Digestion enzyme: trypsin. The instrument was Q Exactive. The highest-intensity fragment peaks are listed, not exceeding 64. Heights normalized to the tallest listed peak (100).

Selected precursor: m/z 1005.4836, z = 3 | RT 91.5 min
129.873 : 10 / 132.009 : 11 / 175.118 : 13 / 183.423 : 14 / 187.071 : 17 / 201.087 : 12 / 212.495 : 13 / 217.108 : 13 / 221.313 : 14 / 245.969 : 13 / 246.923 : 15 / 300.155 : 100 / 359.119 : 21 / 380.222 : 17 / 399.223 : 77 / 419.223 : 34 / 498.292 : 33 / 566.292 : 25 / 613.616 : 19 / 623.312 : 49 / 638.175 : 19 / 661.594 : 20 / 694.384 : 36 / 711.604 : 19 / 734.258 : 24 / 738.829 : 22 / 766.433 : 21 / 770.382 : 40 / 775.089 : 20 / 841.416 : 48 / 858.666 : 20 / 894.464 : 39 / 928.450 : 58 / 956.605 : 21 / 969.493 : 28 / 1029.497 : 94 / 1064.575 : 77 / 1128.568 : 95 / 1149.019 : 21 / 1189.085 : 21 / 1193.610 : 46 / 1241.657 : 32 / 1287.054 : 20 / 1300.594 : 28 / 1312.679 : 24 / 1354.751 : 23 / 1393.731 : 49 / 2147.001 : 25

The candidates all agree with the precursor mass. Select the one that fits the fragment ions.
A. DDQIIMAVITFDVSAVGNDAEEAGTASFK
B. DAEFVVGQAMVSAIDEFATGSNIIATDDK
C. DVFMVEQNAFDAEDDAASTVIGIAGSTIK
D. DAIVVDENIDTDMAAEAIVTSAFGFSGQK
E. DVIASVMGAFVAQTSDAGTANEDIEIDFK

Candidate D, DAIVVDENIDTDMAAEAIVTSAFGFSGQK. Match counts for b and y ions: 1 for A, 1 for B, 0 for C, 16 for D and 1 for E.

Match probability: 99%
Matched peaks: 187.071 is b2; 201.087 is int(AE); 300.155 is b3; 359.119 is int(DEN); 399.223 is b4; 419.223 is y4; 498.292 is b5; 566.292 is y5; 623.312 is y6; 770.382 is y7; 841.416 is y8; 928.450 is y9; 969.493 is b9; 1029.497 is y10; 1128.568 is y11; 1241.657 is y12; 1300.594 is b12; 1312.679 is y13